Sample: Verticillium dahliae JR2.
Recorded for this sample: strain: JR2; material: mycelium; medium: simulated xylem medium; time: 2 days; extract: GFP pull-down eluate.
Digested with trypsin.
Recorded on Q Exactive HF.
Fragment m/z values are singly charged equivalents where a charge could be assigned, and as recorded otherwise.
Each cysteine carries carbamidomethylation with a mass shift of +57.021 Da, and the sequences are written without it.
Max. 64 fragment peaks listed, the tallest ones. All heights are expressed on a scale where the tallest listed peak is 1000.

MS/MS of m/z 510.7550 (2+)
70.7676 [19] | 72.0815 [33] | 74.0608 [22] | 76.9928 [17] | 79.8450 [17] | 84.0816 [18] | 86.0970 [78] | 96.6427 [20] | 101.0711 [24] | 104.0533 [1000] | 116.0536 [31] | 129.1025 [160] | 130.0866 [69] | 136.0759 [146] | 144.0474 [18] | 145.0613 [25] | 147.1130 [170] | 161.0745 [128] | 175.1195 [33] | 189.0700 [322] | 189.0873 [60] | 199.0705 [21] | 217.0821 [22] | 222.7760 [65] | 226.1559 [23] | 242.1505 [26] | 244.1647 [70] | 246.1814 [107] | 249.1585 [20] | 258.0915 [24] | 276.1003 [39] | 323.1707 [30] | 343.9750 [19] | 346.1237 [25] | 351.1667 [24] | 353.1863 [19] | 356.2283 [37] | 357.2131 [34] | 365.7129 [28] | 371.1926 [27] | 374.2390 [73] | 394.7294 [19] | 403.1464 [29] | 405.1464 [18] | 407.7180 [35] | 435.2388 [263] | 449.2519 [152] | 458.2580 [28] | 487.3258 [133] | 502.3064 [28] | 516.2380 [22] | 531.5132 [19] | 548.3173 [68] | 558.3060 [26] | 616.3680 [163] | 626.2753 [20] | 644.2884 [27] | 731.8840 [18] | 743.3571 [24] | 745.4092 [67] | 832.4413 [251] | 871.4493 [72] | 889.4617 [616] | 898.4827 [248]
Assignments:
72.0815  imm V
84.0816  imm K-17
86.0970  imm L/I
101.0711  imm Q
104.0533  imm M
129.1025  y1-18
130.0866  y1-17
145.0613  int(GS)
147.1130  y1
161.0745  a2
189.0700  b2
189.0873  int(SE-28)
199.0705  int(SE-18)
217.0821  int(SE)
242.1505  int(LQ)
244.1647  y4(2+)
246.1814  y2
258.0915  b3-18
276.1003  b3
346.1237  int(SEE)
356.2283  y3-18
357.2131  y3-17
371.1926  int(ELQ)
374.2390  y3
403.1464  int(GSEE)
405.1464  b4
407.7180  y7-18(2+)
487.3258  y4
616.3680  y5
745.4092  y6
832.4413  y7
871.4493  y8-18
889.4617  y8
Call: MGSEELQVK
Conf.: 99%
Modified residues: none
Formula: C42H73N11O16S
Bond coverage: 8 of 8
Measured neutral mass: 1019.495 Da
Order not fixed by the main ion series: none